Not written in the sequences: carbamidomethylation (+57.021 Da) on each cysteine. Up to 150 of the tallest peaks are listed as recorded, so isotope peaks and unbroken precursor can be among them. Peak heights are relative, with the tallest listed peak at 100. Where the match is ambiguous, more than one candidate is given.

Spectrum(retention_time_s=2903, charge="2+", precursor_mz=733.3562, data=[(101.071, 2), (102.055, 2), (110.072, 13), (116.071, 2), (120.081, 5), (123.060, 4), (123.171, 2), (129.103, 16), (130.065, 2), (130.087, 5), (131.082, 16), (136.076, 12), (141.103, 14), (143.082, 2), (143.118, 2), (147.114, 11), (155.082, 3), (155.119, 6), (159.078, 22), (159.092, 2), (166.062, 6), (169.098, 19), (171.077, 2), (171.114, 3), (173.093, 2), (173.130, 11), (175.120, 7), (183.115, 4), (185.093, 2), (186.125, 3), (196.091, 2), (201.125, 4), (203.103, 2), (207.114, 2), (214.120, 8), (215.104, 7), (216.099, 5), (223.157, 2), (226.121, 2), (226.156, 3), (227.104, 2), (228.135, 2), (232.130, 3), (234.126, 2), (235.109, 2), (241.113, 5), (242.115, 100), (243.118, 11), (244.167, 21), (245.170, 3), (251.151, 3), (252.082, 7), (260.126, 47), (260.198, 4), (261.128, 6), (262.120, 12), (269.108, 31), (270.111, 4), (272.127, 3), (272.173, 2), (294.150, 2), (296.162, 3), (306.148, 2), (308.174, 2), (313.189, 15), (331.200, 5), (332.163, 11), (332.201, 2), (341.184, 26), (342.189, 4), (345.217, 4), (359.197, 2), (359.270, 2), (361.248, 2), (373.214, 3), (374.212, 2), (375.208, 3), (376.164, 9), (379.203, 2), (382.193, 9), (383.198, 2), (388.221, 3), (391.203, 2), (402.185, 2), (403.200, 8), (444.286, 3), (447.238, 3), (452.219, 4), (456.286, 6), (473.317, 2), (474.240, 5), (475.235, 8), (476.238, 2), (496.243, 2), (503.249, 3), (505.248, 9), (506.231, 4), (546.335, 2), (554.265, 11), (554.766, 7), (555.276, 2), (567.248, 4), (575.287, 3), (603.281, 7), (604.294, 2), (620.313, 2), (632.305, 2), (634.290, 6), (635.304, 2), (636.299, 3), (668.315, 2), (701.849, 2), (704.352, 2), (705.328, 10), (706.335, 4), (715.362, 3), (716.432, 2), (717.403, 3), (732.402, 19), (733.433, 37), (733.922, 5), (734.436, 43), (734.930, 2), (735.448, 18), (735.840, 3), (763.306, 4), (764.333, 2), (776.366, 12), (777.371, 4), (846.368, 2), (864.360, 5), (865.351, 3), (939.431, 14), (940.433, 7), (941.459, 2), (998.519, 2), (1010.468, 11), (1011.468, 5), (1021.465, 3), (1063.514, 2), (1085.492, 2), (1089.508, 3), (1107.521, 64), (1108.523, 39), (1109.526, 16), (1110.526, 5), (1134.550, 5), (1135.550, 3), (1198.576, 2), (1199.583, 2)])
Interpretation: SATVPAYAAECTPK (99%)
Monoisotopic mass: 1464.6919 Da | Precursor mass error: +4.1 ppm | Matched intensity: 58% | Cleavages seen: 12 of 13 | Protein: Hgt19p (HGT19, Q5A7L9) | Residues: 232-245 | Species: Candida albicans | Order not fixed by the main ion series: S1-A2
Peak assignments: 102.055: Imm-E | 129.103: y_1-H2O | 130.087: y_1-NH3 | 131.082: a_2 | 136.076: Imm-Y | 141.103: int(PA-CO) | 143.082: int(AA) | 147.114: y_1 | 155.082: int(AT-H2O) | 159.078: b_2 | 169.098: int(PA) | 173.093: int(AT) | 173.130: int(TV-CO) | 183.115: int(TV-H2O) | 201.125: int(TV) | 207.114: int(AY-CO) | 226.156: y_2-H2O | 232.130: a_3 | 235.109: int(AY) | 242.115: b_3-H2O | 243.118: b_3-H2O M+1 | 244.167: y_2 | 245.170: y_2 M+1 | 260.126: b_3 | 261.128: b_3 M+1 | 272.127: int(AAE) | 306.148: int(AYA) | 331.200: a_4 | 332.163: int(PAY) | 332.201: a_4 M+1 | 341.184: b_4-H2O | 342.189: b_4-H2O M+1 | 345.217: y_3 | 359.197: b_4 | 403.200: int(PAYA) | 474.240: int(PAYAA) | 505.248: y_4 | 554.265: y_10++ | 554.766: y_10++ M+1 | 603.281: int(PAYAAE) | 634.290: y_5 | 705.328: y_6 | 706.335: y_6 M+1 | 776.366: y_7 | 777.371: y_7 M+1 | 939.431: y_8 | 940.433: y_8 M+1 | 1010.468: y_9 | 1011.468: y_9 M+1 | 1089.508: y_10-H2O | 1107.521: y_10 | 1108.523: y_10 M+1 | 1109.526: y_10 M+2 | 1110.526: y_10 M+3

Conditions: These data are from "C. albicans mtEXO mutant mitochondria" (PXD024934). The sample was obtained from Candida albicans. Recorded for this sample: material: isolated mitochondria; extract: FASP trypsin digest. The proteins underwent trypsin digestion. The instrument in this experiment was LTQ Orbitrap Elite; ions were fragmented by HCD.